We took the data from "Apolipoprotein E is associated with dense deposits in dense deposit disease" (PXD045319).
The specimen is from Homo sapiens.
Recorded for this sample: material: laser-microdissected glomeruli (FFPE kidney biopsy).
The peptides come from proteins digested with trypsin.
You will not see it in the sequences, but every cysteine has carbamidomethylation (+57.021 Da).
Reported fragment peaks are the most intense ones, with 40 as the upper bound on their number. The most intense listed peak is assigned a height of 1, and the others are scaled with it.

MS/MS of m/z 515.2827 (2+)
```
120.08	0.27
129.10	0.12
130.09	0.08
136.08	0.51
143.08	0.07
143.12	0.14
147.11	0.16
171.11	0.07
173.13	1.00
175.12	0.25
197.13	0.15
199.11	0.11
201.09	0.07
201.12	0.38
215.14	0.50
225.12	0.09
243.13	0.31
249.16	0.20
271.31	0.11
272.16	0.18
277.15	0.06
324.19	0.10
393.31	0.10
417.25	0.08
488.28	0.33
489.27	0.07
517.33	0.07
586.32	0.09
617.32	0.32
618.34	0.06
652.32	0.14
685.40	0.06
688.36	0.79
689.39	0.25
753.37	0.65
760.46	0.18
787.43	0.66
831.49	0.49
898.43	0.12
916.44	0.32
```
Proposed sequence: ELVAEALER
How sure: 99%
Modified residues: none
Formula: C44H76N12O16
Calculated monoisotopic mass: 1028.5502 Da
Explained intensity: 35%
Backbone bonds with an ion: 6 of 8
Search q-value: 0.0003
Protein's organism: Homo sapiens
Precursor neutral mass: 1028.551 Da
Peak assignments: y1 (175.12) | a2 (215.14) | b2-H2O (225.12) | b2 (243.13) | b3-H2O (324.19) | y3 (417.25) | y4 (488.28) | y5 (617.32) | y6 (688.36) | y7 (787.43)